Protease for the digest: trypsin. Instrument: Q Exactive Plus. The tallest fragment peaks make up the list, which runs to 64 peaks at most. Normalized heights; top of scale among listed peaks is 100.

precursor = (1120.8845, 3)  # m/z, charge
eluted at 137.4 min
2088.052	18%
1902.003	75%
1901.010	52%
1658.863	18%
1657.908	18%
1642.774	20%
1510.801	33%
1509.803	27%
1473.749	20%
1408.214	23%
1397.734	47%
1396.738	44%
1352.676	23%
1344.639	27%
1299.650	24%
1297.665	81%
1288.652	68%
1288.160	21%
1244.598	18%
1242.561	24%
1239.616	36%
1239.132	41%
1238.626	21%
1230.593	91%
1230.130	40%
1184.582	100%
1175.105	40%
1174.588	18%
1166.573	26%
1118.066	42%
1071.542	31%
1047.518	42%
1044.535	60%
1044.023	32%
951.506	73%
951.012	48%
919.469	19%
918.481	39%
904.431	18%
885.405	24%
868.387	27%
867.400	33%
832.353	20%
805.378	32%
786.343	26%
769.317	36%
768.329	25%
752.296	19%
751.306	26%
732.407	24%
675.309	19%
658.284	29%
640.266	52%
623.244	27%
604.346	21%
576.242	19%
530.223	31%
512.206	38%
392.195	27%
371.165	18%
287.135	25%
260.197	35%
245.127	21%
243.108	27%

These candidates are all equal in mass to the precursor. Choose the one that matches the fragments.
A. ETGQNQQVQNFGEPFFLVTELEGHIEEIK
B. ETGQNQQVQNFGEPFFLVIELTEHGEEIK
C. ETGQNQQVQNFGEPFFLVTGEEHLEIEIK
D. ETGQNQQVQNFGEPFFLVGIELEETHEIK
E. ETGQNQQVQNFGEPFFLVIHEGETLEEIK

E.

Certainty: 99%
Fragment assignments: 243.108 internal-QN | 245.127 internal-PF | 260.197 y2 | 287.135 internal-TGQ | 371.165 internal-QNQ | 392.195 internal-PFF | 512.206 b5-18 | 530.223 b5 | 640.266 b6-18 | 658.284 b6 | 732.407 y6 | 768.329 b7-18 | 769.317 b7-17 | 786.343 b7 | 867.400 b8-18 | 868.387 b8-17 | 885.405 b8 | 918.481 y8 | 951.012 y16(2+) | 951.506 y16(2+) isotope | 1044.023 y18(2+) | 1047.518 y9 | 1166.573 y10-18 | 1174.588 y20(2+) | 1184.582 y10 | 1230.130 y21-17(2+) | 1238.626 y21(2+) | 1239.132 y21(2+) isotope | 1288.160 y22(2+) | 1297.665 y11 | 1396.738 y12 | 1397.734 y12 isotope | 1509.803 y13 | 1510.801 y13 isotope | 1901.010 y16 | 1902.003 y16 isotope